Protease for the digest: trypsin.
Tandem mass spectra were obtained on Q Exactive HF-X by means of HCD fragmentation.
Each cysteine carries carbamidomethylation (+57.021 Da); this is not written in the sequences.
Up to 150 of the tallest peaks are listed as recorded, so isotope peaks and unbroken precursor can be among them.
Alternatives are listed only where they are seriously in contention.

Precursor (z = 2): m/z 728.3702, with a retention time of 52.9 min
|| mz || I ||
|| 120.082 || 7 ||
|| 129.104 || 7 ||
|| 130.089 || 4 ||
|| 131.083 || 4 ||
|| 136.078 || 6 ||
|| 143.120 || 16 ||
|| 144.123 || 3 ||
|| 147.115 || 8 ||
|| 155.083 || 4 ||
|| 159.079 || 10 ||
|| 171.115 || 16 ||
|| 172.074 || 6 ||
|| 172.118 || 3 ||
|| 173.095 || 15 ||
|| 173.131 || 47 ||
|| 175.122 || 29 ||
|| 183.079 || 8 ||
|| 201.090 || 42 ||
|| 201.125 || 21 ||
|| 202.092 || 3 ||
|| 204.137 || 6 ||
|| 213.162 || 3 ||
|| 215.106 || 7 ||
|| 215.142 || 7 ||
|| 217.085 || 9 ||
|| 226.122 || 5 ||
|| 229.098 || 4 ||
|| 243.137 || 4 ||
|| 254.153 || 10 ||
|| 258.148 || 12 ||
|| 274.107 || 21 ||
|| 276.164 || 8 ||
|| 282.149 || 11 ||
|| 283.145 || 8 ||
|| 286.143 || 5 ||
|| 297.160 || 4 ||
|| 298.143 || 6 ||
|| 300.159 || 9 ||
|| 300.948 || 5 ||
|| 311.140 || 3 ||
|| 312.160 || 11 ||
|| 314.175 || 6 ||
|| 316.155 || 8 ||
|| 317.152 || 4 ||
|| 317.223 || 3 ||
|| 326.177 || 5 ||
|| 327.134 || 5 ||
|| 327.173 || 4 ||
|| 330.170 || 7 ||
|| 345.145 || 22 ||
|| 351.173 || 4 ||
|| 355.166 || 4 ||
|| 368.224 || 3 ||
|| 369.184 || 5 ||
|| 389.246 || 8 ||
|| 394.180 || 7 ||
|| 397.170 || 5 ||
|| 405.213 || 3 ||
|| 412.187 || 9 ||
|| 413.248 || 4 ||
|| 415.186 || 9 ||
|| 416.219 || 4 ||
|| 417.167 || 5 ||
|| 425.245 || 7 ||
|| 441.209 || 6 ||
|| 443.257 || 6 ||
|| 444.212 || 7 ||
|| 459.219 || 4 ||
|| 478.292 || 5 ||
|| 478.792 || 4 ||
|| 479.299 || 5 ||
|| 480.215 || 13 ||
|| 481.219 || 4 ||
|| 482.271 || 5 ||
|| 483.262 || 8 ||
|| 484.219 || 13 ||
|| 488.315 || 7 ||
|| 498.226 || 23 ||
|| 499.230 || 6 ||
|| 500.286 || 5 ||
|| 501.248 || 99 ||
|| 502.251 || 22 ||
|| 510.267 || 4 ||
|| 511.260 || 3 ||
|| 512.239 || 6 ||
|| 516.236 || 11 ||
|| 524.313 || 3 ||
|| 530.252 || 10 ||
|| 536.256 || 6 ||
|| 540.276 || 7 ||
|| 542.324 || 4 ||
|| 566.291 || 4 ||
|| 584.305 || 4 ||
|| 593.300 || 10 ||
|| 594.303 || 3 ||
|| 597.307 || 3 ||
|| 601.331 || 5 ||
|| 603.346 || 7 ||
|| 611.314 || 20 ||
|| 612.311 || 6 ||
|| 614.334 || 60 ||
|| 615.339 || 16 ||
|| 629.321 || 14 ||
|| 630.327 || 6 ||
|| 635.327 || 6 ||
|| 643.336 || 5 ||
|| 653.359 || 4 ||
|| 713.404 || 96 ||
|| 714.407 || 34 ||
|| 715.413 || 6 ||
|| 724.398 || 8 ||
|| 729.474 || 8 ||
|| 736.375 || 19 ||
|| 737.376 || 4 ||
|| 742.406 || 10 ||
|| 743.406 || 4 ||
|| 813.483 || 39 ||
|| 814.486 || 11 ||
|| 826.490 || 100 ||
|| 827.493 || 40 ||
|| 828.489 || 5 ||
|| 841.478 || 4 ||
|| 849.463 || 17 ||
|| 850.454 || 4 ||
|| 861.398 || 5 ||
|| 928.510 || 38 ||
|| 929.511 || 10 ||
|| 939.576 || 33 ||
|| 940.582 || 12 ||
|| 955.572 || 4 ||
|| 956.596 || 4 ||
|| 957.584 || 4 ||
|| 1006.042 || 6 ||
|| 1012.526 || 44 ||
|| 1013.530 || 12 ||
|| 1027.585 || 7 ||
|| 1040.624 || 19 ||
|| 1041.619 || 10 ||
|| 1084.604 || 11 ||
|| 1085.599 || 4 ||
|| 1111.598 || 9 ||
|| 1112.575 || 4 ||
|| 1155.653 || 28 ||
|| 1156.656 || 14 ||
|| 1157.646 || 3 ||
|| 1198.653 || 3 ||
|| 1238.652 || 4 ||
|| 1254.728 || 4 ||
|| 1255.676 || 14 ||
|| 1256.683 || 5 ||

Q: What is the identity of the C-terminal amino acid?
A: Arginine, written R.

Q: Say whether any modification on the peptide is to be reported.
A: No, none to report.

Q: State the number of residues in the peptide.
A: Residue count: 13.

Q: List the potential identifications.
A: SADAVYLTVMETR
Est. probability: 0.99

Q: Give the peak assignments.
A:
- y(1), 175.12
- y(3), 405.21
- y(4), 536.26
- y(5), 635.33
- y(6), 736.38
- y(7), 849.46
- y(8), 1012.53
- y(9), 1111.60
- b(2), 159.08
- b(3), 274.11
- b(4), 345.15
- b(5), 444.21
- b(4)-H2O, 327.13
- a(2), 131.08
- a(4), 317.15
- a(5), 416.22
- imm Y, 136.08
- y(6) 13C, 737.38
- y(8) 13C, 1013.53
Probably mixed in: EAVDTLIVIPNDR (2+), giving b(2) 201.09, b(3) 300.16, b(4) 415.19, y(4) 501.25, b(5) 516.24, y(5) 614.33, b(6) 629.32, y(6) 713.40, b(7) 742.41, y(7) 826.49, b(8) 841.48, y(8) 939.58, y(9) 1040.62, y(10) 1155.65, y(11) 1254.73